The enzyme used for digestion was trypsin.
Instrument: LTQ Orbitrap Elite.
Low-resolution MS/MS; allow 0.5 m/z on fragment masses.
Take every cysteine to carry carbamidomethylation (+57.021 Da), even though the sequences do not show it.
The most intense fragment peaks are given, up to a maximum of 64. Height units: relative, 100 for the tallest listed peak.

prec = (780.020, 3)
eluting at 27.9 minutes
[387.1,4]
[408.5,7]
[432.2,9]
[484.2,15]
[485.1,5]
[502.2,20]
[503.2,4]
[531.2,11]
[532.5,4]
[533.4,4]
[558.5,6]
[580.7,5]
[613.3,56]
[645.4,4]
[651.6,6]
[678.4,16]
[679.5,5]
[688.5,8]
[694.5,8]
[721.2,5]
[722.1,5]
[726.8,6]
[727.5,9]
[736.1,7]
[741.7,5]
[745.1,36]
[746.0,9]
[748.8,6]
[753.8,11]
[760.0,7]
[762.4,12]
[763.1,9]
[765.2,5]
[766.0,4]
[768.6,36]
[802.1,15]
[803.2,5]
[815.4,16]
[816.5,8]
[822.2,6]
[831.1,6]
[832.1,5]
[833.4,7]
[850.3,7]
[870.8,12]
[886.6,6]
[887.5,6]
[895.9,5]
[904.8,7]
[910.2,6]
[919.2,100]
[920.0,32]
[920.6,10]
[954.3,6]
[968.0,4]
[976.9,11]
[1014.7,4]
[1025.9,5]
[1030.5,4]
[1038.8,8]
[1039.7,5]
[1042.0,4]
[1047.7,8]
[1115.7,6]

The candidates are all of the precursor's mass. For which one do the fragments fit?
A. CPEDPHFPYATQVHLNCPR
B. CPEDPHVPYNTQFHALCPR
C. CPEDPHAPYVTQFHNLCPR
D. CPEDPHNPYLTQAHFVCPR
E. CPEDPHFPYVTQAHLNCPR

D, CPEDPHNPYLTQAHFVCPR.

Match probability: 0.99
Explained peaks: {"y3 +CPR": 432.2, "y4 +V": 531.2, "y5 +F": 678.4, "y6 +H": 815.4, "y7 +A": 886.6, "y9 +TQ": 1115.7, "y12++ +PYL": 745.1, "y13++ +N": 802.1, "y14++ +H": 870.8, "y15++ +P": 919.2, "y15+++": 613.3, "y16++ +D": 976.9, "b3 +CPE": 387.1, "b4 +D": 502.2, "b7 +PHN": 850.3, "b13++": 762.4, "b4-H2O": 484.2, "b13-NH3++ or b13-H2O++": 753.8, "b4-H2O iso1": 485.1, "b4 iso1": 503.2, "y5 iso1": 679.5, "y6 iso1": 816.5}